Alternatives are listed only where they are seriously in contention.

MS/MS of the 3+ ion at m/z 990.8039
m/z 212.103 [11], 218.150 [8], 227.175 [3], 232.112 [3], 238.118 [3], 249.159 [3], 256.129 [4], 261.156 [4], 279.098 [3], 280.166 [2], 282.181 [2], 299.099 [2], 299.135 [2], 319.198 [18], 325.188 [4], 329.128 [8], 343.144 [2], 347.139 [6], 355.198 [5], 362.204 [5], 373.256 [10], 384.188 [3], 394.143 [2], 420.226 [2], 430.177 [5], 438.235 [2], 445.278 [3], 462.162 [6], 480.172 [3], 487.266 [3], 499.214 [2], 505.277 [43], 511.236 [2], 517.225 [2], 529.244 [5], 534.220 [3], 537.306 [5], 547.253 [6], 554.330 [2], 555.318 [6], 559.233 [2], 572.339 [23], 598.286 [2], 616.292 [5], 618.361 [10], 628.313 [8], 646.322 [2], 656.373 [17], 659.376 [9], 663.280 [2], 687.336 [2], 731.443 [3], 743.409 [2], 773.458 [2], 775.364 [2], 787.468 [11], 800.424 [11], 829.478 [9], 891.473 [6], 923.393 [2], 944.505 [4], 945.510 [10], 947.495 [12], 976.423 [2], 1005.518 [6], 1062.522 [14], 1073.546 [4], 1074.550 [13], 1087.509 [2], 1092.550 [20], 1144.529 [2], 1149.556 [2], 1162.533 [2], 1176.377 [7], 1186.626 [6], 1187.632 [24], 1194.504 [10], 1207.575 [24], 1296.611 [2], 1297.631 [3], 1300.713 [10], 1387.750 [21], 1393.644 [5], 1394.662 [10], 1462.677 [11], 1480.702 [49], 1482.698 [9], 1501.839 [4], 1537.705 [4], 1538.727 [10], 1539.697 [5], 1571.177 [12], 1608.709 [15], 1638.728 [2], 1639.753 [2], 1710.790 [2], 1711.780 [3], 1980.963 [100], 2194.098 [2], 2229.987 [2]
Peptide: VSC[+57.0215]VTVSDSGIGVATGSWDSNC[+57.0215]LIWTAK
Posterior probability: 0.99
PTMs: carbamidomethylation on C3 and carbamidomethylation on C22
Bonds covered: 16 of 27
From protein: Putative guanine nucleotide-binding protein beta 1, 4 (G protein beta1, 4) (G4VTR5)
Location: 349-376
Order not shown by the fragments: V1-C3, V4-T5, S7-G12, V13-T15, A27-K28
Peak identities: 218.150 y2 | 319.198 y3 | 329.128 b3-H2O | 347.139 b3 | 487.266 y4-H2O | 505.277 y4 | 529.244 b5-H2O | 547.253 b5 | 618.361 y5 | 628.313 b6-H2O | 646.322 b6 | 731.443 y6 | 891.473 y7 | 1005.518 y8 | 1074.550 y9-H2O | 1087.509 b11-H2O | 1092.550 y9 | 1144.529 b12-H2O | 1162.533 b12 | 1207.575 y10 | 1393.644 y11 | 1462.677 y12-H2O | 1480.702 y12 | 1537.705 y13
Further peaks fit a co-eluting peptide: YDNSLSILENGLSPLTNK (2+, m/z 989.51): 261.156 y2 | 279.098 b2 | 362.204 y3 | 480.172 b4 | 572.339 y5 | 659.376 y6 | 829.478 y8

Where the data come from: Sample from Schistosoma mansoni. The sample: material: esophageal fragment; time: adult, 45 days after mouse infection. The digesting enzyme was trypsin.